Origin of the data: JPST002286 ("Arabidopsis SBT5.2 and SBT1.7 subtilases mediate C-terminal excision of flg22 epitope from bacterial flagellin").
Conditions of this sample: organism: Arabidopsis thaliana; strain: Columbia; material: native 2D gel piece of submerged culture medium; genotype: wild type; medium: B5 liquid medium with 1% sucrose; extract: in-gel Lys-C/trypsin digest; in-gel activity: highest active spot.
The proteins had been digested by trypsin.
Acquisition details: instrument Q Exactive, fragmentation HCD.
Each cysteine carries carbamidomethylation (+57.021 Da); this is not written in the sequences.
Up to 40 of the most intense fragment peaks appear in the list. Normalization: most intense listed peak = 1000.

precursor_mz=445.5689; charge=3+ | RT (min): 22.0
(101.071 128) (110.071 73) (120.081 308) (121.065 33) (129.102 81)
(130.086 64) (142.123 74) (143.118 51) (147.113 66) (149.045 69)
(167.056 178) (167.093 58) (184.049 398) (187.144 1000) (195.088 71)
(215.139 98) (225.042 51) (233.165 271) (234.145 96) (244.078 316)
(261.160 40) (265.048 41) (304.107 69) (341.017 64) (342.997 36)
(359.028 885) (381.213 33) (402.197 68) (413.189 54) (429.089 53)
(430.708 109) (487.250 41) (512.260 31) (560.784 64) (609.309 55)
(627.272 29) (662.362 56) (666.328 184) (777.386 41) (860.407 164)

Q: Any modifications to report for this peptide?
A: No modifications to list.

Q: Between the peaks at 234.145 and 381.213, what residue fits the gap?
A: The spacing comes out at 147.068. That corresponds to phenylalanine (F), residue mass 147.068.

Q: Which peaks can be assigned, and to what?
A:
* 110.071 = imm. H
* 120.081 = imm. F
* 129.102 = y1-18
* 130.086 = y1-17
* 147.113 = y1
* 167.093 = internal GH-28
* 187.144 = a2
* 195.088 = internal GH
* 215.139 = b2
* 233.165 = internal IF-28
* 234.145 = y2
* 261.160 = internal IF
* 381.213 = y3
* 402.197 = y7^2
* 430.708 = y8^2
* 487.250 = y9^2
* 560.784 = y10^2
* 609.309 = y5
* 666.328 = y6
* 860.407 = y8

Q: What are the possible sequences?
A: TIFIGHGPMFSK
Confidence in the match: 0.99

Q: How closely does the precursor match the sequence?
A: Calculation gives m/z 445.5690, hence an error of -0.3 ppm.

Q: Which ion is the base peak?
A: m/z 187.144 = a2; the first 2 residues (TI), charge 1+, minus CO.